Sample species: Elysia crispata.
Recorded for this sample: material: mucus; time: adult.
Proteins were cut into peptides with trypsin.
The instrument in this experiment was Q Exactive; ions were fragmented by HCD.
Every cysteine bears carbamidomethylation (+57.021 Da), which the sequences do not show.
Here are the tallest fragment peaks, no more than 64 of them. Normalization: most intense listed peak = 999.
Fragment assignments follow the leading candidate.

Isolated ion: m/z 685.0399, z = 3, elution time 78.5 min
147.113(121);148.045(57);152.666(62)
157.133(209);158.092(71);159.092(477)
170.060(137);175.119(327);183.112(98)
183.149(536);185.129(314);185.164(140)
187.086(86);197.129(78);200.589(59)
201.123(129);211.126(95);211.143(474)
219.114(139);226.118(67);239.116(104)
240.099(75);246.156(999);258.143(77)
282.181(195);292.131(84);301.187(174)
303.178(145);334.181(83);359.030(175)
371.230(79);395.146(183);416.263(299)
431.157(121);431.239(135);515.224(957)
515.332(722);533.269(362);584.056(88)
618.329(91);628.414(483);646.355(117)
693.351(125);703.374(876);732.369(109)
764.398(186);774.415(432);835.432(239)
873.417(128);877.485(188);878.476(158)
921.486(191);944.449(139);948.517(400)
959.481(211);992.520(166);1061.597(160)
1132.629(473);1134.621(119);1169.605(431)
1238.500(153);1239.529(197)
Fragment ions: 246.156: y2, 703.374: y7, 1132.629: b11, 774.415: y8, 948.517: b9, 533.269: y5, 175.119: y1, 185.129: b2, 157.133: a2, 921.486: y9, 877.485: b8, 764.398: y15(2+), 992.520: y10, 1061.597: b10, 646.355: y6, 158.092: y1-NH3
Likeliest peptide: IALLDDHVALAFAGLTADAR, 99%
Modifications: none; Formula: C92H149N25O28; Matched intensity: 38%; Bond coverage: 12 of 19; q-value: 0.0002; Protein: Proteasome subunit alpha type (RRG08_034473, A0AAE1CLH0); Protein's organism: Elysia crispata; Observed mass: 2052.098 Da; Order taken from the database: I1-A2, L3-D5, D6-V8, T16-D18